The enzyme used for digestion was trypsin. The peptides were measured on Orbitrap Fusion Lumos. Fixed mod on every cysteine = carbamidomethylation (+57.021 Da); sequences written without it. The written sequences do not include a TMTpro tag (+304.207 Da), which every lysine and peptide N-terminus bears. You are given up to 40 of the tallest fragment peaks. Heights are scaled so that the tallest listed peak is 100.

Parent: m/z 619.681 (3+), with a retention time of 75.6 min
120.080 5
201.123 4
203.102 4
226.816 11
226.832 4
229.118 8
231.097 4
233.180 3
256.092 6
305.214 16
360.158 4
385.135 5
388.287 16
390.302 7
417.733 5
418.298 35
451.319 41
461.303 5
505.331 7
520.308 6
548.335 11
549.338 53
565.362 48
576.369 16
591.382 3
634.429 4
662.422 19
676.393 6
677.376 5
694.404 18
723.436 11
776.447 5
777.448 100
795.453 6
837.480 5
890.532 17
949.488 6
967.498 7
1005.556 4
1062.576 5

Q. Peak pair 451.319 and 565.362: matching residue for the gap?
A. For a gap of 114.043, the match is asparagine (N), with residue mass 114.043.

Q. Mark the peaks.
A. 201.123: int(ID-28); 203.102: int(TE-28); 229.118: int(ID); 231.097: int(TE); 305.214: cleaved tag; 360.158: int(MID); 390.302: a1; 417.733: y5-18^2; 418.298: b1; 451.319: y1; 548.335: y2-17; 549.338: b2; 565.362: y2; 634.429: a3; 662.422: b3; 676.393: y3-18; 677.376: y3-17; 694.404: y3; 777.448: b4; 795.453: y4; 890.532: b5; 949.488: y6-18; 967.498: y6; 1005.556: b6; 1062.576: b7

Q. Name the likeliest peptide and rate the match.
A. IMIDLDGTENK
Match confidence: firm